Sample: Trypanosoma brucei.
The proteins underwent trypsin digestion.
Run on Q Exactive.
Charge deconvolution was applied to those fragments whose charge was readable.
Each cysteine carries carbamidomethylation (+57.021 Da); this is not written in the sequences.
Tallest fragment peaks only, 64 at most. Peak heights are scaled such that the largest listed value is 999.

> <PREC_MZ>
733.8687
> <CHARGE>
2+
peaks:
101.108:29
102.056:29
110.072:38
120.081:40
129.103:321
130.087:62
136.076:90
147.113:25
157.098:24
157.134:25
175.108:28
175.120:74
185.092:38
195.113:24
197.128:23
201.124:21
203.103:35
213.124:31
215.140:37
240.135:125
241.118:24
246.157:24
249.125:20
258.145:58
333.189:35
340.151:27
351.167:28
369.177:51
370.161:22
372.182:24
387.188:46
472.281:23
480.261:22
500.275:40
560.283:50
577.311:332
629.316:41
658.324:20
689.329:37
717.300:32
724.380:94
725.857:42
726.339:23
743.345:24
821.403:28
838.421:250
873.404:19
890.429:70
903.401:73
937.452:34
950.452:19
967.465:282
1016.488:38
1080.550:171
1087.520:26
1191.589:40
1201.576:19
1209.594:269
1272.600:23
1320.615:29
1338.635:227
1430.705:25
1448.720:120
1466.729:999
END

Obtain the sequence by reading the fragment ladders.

Precursor record: m/z 733.8687 | charge 2+ | neutral mass 1465.723 Da.

y series, C-terminal end first, starting from the mass of water plus a proton (19.018):
y1 175.120: +156.102 = R
y2 246.157: +71.037 = A
y3 333.189: +87.032 = S
y4 480.261: +147.072 = F
y5 577.311: +97.050 = P
y6 724.380: +147.069 = F
y7 838.421: +114.041 = N
y8 967.465: +129.044 = E
y9 1080.550: +113.085 = L/I
y10 1209.594: +129.044 = E
y11 1338.635: +129.041 = E
Remainder from the last y ion to MH+: 128.10 = K

b ladder (N-terminus first), start = proton (1.007):
b2 258.145: +257.138 = possibly E + K, or R + T
b3 387.188: +129.043 = E
b4 500.275: +113.087 = L/I
b5 629.316: +129.041 = E
b7 890.429: +261.113 = possibly F + N

Assigned peptide KEELENFPFSAR, theoretical mass 1465.720 Da. These steps cannot tell L from I.

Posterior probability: 99%
Fragment assignments:
mz,ion
1466.729,precursor+
577.311,y5+
967.465,y8+
1209.594,y10+
838.421,y7+
1338.635,y11+
1080.550,y9+
240.135,b2-H2O+
724.380,y6+
175.120,y1+
890.429,b7+
258.145,b2+
369.177,b3-H2O+
560.283,y5-NH3+
387.188,b3+
629.316,b5+
120.081,immonium F
1191.589,y10-H2O+
500.275,b4+
333.189,y3+
101.108,a1+
102.056,immonium E
1320.615,y11-H2O+
821.403,y7-NH3+
246.157,y2+
241.118,b2-NH3+
372.182,b6++
472.281,a4+
726.339,b6-NH3+
480.261,y4+
370.161,b3-NH3+
873.404,b7-NH3+